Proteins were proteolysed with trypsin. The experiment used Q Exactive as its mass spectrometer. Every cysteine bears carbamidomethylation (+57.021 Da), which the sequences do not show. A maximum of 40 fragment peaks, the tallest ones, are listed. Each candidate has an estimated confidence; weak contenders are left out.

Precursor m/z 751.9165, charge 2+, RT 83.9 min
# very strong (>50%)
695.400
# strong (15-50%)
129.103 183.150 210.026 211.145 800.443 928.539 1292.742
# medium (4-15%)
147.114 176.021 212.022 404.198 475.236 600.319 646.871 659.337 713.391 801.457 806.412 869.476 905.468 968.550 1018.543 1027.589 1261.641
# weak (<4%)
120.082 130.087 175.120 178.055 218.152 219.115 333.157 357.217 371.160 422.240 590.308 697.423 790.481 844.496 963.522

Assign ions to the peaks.
y1: 147.114
y2: 218.152
y7: 659.337
y8: 806.412
y9: 905.468
y10: 1018.543
y12: 1261.641
b3: 357.217
b6: 697.423
b7: 844.496
y1-18: 129.103
y1-17: 130.087
immonium F: 120.082

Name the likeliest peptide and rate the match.
KIDQLVFPSADAAK (secure, 99%)
Probably mixed in: LPPGGIVGVIGPNGAGK, charge 2, m/z 751.94; its peaks: b2 211.145, b5 422.240, y8 713.391, b9 790.481, y11 968.550, y15 1292.742